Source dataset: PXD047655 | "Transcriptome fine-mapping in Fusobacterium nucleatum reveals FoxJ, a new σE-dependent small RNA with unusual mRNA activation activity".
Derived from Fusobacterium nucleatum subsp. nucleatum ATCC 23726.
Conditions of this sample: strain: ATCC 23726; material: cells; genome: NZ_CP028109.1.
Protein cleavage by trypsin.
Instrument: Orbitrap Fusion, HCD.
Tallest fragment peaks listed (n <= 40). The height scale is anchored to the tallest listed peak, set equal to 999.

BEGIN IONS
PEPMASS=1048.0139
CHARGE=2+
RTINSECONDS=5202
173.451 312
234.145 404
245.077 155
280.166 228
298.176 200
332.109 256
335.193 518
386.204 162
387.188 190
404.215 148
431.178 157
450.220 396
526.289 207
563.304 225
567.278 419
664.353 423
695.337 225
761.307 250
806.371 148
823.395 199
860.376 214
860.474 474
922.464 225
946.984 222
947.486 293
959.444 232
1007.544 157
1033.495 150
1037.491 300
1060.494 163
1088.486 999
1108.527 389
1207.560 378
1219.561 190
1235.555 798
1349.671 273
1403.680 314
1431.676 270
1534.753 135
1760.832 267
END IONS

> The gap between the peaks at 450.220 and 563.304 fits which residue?
With a residue mass of 113.084, leucine or isoleucine (L/I) matches the gap of 113.084.

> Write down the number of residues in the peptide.
A total of 19 residues.

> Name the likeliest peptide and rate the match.
SDDRTGEVVEFPVTLDTSK
How sure: secure
Runners-up: nothing close

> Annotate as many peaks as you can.
234.145 (y(2)), 335.193 (y(3)), 450.220 (y(4)), 563.304 (y(5)), 664.353 (y(6)), 860.474 (y(8)), 1007.544 (y(9)), 946.984 (y(17) 2+), 761.307 (b(7)), 860.376 (b(8)), 959.444 (b(9)), 1088.486 (b(10)), 1235.555 (b(11)), 1431.676 (b(13)), 1760.832 (b(16)), 1060.494 (a(10)), 1207.560 (a(11)), 1403.680 (a(13)), 280.166 (int. PVT-H2O), 298.176 (int. PVT), 387.188 (int. TGEV), 526.289 (int. PVTLD), 947.486 (y(17) 2+ isotope)
Probable second peptide in the scan: VSDEMNALQADVQQYQEK (2+), giving 404.215 (y(3)), 431.178 (b(4)), 567.278 (y(4)), 695.337 (y(5)), 823.395 (y(6)), 922.464 (y(7)), 1037.491 (y(8)), 1108.527 (y(9)), 1349.671 (y(11)), 1534.753 (y(13))